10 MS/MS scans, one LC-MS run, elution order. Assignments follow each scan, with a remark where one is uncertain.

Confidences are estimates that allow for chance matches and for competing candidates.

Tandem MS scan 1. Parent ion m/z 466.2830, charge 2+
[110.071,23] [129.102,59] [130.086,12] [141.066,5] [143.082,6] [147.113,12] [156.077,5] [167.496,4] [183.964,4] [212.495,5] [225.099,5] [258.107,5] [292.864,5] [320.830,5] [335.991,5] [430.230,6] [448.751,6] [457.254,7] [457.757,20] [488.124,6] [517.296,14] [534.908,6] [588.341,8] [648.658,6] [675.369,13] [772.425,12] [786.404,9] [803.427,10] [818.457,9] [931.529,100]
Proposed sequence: unidentified

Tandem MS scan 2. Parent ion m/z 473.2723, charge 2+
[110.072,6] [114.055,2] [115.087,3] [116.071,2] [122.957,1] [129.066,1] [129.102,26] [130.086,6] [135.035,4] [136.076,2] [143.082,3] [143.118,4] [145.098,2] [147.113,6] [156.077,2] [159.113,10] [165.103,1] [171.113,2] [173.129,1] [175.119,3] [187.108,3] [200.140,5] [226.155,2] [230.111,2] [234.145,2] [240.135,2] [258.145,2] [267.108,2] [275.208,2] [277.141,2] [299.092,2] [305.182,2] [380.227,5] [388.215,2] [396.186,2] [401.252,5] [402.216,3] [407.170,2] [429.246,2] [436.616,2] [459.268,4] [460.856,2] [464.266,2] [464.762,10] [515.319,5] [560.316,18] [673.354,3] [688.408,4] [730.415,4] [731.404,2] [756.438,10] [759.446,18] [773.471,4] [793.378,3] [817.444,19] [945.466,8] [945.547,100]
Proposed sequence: KSSQPLASK
Match probability: 98%
Competing matches: nothing close
Modified residues: none | Theoretical neutral mass: 944.5291 Da
Annotation: {"129.102": "y1-H2O", "130.086": "y1-NH3", "147.113": "y1", "234.145": "y2", "305.182": "y3", "464.266": "prec-H2O²⁺", "464.762": "prec-NH3²⁺", "515.319": "y5", "730.415": "y7", "817.444": "y8"}

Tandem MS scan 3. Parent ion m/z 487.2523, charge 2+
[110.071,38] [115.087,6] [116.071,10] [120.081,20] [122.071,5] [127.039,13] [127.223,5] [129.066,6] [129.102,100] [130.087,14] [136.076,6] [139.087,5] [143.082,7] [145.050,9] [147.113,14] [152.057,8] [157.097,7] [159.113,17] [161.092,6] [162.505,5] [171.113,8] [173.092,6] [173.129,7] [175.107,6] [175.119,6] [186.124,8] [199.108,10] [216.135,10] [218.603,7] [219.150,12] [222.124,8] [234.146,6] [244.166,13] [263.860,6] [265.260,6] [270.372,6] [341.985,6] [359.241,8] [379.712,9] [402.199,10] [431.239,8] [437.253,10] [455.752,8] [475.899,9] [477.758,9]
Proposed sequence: no confident match

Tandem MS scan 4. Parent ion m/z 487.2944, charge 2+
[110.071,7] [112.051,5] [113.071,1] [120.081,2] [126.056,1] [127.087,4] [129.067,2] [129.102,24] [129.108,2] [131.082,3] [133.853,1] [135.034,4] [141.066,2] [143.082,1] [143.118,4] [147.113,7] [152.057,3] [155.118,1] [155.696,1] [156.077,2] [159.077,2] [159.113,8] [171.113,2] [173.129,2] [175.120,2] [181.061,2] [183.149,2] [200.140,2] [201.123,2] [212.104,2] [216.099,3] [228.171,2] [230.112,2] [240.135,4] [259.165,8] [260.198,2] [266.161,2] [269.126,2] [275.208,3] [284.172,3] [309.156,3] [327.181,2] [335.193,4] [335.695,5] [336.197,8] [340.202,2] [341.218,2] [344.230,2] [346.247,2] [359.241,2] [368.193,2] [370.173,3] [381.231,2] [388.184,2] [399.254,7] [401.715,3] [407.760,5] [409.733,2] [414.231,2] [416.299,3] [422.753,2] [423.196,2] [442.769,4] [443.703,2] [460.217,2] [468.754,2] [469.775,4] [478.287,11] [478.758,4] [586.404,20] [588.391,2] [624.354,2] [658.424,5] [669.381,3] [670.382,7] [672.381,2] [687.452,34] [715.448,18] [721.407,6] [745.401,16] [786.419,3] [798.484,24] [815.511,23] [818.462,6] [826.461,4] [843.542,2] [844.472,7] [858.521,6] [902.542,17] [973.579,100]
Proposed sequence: ASQTVARLK
Match probability: 99%
Competing matches: nothing close
Modified residues: none | Theoretical neutral mass: 972.5716 Da
Annotation: {"129.102": "y1-H2O", "131.082": "a2", "141.066": "b2-H2O", "147.113": "y1", "159.077": "b2", "260.198": "y2", "269.126": "b3-H2O", "344.230": "y6²⁺", "370.173": "b4-H2O", "388.184": "b4", "399.254": "y7-H2O²⁺", "416.299": "y3", "442.769": "y8-H2O²⁺", "478.287": "prec-H2O²⁺", "586.404": "y5", "687.452": "y6", "798.484": "y7-NH3", "815.511": "y7", "902.542": "y8", "973.579": "prec"}

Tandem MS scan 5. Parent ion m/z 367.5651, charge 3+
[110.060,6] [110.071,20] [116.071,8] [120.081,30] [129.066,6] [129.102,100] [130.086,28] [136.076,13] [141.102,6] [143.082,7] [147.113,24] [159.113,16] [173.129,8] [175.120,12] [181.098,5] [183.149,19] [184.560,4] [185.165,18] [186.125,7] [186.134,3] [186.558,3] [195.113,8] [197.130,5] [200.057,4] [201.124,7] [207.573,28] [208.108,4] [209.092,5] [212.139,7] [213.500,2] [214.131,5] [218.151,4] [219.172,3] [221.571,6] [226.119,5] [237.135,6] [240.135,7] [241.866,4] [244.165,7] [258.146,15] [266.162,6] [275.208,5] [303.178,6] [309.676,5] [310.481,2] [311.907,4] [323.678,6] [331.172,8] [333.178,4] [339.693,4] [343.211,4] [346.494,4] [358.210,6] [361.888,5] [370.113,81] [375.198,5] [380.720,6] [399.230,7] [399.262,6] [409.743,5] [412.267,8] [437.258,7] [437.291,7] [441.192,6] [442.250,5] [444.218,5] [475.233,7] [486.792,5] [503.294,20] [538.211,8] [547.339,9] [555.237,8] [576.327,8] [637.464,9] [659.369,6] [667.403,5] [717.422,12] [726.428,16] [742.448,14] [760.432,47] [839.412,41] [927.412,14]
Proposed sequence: KVISGIAREK
Match probability: 95%
Competing matches: nothing close
Modified residues: none | Theoretical neutral mass: 1099.6713 Da
Annotation: {"129.102": "y1-H2O", "130.086": "y1-NH3", "147.113": "y1", "258.146": "y2-H2O", "361.888": "prec-NH3³⁺", "380.720": "y7²⁺", "437.258": "y8²⁺", "486.792": "y9²⁺", "503.294": "y4", "760.432": "y7"}

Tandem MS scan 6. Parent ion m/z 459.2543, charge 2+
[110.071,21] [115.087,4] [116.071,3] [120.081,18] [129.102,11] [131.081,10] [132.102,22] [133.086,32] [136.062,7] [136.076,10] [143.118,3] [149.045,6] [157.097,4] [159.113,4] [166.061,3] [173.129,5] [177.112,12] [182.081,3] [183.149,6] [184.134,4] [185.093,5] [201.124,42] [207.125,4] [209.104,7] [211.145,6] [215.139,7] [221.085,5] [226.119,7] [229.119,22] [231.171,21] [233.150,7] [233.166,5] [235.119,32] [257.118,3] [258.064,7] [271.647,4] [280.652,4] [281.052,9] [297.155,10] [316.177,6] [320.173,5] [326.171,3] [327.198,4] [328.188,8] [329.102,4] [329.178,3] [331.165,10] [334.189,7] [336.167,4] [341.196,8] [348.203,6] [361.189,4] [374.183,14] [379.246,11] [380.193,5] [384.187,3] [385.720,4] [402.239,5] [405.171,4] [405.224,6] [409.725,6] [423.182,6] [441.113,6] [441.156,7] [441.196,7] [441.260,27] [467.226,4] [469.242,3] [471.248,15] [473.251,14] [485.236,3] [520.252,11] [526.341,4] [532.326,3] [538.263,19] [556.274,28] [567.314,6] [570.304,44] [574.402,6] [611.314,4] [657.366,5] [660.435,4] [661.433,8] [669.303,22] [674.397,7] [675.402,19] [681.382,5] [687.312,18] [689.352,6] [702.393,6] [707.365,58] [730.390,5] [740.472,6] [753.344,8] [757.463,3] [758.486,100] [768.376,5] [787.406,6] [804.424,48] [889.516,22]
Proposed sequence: IPHPVHAF
Match probability: 95%
Competing matches: nothing close
Modified residues: none | Theoretical neutral mass: 916.4919 Da
Annotation: {"110.071": "imm(H)", "120.081": "imm(F)", "183.149": "a2", "211.145": "b2", "334.189": "internal HPV", "341.196": "b6²⁺", "348.203": "b3", "374.183": "y3", "405.224": "internal PVHA", "471.248": "internal HPVH", "473.251": "y4", "570.304": "y5", "681.382": "b6", "707.365": "y6", "804.424": "y7"}

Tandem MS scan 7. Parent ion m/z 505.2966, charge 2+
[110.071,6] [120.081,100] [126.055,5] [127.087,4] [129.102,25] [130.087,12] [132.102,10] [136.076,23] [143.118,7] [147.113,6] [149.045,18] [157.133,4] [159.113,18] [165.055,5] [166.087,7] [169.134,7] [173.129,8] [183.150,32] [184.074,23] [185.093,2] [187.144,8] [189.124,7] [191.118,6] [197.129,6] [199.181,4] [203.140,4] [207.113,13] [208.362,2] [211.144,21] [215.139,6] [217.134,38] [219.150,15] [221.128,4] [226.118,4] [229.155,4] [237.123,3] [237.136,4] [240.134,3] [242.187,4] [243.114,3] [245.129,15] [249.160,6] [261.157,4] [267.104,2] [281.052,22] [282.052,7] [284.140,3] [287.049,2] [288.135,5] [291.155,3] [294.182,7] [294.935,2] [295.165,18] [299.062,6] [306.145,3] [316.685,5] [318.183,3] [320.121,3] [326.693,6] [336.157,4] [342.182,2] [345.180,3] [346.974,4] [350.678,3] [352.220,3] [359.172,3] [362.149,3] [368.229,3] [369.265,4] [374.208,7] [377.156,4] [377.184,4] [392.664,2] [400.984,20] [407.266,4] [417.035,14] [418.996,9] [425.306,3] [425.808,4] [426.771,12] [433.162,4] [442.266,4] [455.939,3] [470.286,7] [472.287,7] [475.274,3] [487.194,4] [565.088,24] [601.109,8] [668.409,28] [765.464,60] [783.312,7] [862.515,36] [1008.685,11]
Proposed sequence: FPPPVSPRL
Match probability: 85%
Competing matches: nothing close
Modified residues: none | Theoretical neutral mass: 1008.5757 Da
Annotation: {"120.081": "imm(F)", "132.102": "y1", "217.134": "a2", "245.129": "b2", "294.182": "internal PPV", "342.182": "b3", "368.229": "y3-NH3", "472.287": "y4", "668.409": "y6", "765.464": "y7", "862.515": "y8"}

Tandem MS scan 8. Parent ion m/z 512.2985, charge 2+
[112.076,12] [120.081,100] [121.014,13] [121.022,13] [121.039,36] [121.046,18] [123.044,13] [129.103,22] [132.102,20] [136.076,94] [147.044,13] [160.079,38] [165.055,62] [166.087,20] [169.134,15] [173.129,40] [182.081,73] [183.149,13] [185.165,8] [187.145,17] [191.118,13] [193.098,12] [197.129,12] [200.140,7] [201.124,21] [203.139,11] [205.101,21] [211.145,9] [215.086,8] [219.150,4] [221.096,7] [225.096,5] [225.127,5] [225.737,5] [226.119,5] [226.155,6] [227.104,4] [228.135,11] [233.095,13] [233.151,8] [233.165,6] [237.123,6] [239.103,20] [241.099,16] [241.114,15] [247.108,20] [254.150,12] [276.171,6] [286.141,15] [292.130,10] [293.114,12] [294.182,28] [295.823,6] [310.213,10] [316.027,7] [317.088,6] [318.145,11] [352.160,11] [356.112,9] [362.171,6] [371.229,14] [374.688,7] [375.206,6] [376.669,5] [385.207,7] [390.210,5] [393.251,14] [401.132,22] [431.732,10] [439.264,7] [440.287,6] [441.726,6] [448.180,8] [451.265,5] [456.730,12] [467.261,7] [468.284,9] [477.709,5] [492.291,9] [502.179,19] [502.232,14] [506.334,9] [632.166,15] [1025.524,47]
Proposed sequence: unidentified

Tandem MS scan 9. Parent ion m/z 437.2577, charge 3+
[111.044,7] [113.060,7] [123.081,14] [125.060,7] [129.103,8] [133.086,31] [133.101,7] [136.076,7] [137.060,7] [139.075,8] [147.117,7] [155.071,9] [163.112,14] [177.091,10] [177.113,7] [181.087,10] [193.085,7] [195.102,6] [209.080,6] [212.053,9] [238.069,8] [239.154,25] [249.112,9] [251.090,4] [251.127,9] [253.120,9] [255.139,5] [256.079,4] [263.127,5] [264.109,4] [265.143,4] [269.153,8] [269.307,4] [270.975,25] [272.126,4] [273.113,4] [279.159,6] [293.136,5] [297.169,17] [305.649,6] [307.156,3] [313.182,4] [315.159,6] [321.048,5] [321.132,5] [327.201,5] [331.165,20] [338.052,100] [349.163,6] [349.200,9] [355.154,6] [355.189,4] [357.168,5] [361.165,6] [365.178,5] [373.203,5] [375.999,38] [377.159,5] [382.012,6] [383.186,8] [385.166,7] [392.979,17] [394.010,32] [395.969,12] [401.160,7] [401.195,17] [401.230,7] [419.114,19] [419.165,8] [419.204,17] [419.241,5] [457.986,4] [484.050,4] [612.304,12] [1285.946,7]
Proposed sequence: no confident match

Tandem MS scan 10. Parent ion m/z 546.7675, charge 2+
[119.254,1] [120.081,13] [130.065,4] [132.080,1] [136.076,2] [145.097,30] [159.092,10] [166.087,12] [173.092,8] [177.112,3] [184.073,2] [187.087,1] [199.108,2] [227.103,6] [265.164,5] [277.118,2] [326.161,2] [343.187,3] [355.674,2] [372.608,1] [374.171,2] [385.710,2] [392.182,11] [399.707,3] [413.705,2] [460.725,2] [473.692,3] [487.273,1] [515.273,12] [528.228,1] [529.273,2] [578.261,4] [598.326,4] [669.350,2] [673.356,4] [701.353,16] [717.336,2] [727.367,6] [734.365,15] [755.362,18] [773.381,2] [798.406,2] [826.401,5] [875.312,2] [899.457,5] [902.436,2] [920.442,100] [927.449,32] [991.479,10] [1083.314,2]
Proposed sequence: unassigned

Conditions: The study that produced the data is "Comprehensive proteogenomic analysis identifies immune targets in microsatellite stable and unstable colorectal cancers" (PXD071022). The sample derives from Homo sapiens. Note that the peptides were measured with no protease digestion. The spectra were recorded on Orbitrap Ascend.